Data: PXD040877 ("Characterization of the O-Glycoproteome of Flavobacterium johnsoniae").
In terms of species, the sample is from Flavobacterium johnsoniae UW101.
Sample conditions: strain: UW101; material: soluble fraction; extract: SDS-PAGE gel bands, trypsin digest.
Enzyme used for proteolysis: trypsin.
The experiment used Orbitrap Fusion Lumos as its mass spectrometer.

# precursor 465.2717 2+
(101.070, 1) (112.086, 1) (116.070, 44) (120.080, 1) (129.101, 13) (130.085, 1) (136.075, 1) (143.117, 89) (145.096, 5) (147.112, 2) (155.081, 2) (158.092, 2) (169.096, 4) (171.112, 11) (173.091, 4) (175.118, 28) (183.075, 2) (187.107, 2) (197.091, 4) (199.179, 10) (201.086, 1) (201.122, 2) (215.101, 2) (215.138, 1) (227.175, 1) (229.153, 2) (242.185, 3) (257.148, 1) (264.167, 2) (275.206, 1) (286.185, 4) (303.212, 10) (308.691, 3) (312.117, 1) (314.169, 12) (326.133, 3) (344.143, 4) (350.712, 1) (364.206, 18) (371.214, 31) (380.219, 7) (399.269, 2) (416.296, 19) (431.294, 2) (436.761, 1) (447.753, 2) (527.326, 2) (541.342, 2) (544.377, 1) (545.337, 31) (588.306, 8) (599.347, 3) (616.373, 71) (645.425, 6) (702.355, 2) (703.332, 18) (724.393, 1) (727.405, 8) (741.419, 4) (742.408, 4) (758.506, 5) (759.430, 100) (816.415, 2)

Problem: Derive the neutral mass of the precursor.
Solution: 928.529 Da. Working: subtract the proton mass 1.00728 from the m/z, then multiply by 2.

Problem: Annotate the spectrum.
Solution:
175.118 → y1
303.212 → y2
416.296 → y3
545.337 → y4
616.373 → y5
308.691 → y5²⁺
759.430 → y6
380.219 → y6²⁺
436.761 → y7²⁺
171.112 → b2
314.169 → b3
158.092 → y1-NH3
286.185 → y2-NH3
399.269 → y3-NH3
527.326 → y4-H2O
264.167 → y4-H2O²⁺
599.347 → y5-NH3
741.419 → y6-H2O
742.408 → y6-NH3
371.214 → y6-H2O²⁺
143.117 → a2
173.091 → int. AE-CO
183.075 → int. AE-H2O
187.107 → int. E(me)A-CO
197.091 → int. E(me)A-H2O
201.086 → int. AE
215.101 → int. E(me)A
229.153 → int. IE(me)-CO
242.185 → int. IK
257.148 → int. IE(me)
326.133 → int. E(me)AE-H2O
344.143 → int. E(me)AE
112.086 → R-NH3 immonium

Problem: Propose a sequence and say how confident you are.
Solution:
- GIE(me)AEIKR 0.90